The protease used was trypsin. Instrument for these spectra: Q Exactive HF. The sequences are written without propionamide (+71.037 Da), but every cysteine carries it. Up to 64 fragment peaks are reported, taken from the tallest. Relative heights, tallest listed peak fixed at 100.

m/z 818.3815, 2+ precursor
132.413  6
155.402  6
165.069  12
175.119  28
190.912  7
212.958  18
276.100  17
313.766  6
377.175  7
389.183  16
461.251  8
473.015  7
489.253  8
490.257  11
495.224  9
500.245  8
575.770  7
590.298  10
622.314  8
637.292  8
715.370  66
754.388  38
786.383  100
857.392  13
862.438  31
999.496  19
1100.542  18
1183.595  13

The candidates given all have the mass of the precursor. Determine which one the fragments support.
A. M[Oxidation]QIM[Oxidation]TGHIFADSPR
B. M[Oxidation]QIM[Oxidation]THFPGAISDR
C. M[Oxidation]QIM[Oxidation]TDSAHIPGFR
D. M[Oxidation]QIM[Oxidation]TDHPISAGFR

M[Oxidation]QIM[Oxidation]THFPGAISDR, listed as B.

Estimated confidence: very strong, 99%
Fragment annotation: y1 (175.12); b2 (276.10); y3 (377.18); b3 (389.18); y4 (490.26); y9++ (500.25); y7 (715.37); precursor-CH4SO++ (786.38); b7-CH4SO (857.39); y8 (862.44); y9 (999.50); y10 (1100.54)